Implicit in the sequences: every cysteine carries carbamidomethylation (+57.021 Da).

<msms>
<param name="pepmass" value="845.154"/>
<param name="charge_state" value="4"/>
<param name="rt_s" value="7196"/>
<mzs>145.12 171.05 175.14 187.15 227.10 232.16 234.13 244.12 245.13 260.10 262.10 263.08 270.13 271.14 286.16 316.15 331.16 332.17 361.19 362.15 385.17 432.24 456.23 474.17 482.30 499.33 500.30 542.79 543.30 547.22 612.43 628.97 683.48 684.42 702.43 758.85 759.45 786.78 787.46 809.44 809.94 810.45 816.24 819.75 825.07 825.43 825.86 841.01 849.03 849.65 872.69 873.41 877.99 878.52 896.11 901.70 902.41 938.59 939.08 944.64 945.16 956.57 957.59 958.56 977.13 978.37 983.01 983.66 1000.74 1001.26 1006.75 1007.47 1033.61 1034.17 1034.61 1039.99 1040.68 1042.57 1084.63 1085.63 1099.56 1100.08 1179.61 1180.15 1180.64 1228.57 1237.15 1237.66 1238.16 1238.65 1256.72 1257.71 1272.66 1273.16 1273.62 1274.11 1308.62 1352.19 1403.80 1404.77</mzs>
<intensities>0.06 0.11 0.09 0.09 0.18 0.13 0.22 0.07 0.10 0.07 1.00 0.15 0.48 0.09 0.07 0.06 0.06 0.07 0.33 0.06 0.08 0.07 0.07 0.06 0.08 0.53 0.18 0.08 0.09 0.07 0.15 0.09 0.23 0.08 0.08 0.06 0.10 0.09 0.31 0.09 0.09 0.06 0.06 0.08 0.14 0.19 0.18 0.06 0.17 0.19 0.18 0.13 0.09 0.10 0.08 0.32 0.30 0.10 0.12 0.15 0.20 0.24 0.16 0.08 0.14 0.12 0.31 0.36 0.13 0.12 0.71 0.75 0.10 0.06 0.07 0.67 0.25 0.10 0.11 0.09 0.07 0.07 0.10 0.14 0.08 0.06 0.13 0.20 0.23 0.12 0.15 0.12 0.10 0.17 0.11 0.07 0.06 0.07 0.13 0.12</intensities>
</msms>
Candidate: TCVADESAAN(deam)CDKSLHTLFGDKLCAIPNLR (45%)
Measured neutral mass: 3376.587 Da
Marked peaks:
mz,ion
175.14,y1
499.33,y4
612.43,y5
683.48,y6
956.57,y8
1084.63,y9
542.79,y9++
1256.72,y11
628.97,y11++
1403.80,y12
702.43,y12++
758.85,y13++
809.44,y14++
877.99,y15++
1042.57,y18++
1099.56,y19++
1179.61,y20++
786.78,y20+++
1237.15,y21++
1272.66,y22++
849.03,y22+++
901.70,y24+++
944.64,y25+++
983.01,y26+++
1006.75,y27+++
1039.99,y28+++
262.10,b2
361.19,b3
432.24,b4
547.22,b5
270.13,y2-H2O
385.17,y3-NH3
482.30,y4-NH3
938.59,y8-H2O
244.12,b2-H2O
234.13,a2
825.43,y7-H2O or y21+++
362.15,b3 iso1
500.30,y4 iso1
684.42,y6 iso1
957.59,y8 iso1
1085.63,y9 iso1
1257.71,y11 iso1
1404.77,y12 iso1

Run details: The sample was sourced from Mus musculus. Digestion protease: trypsin. Fragment masses are of low resolution, good to about 0.5 m/z.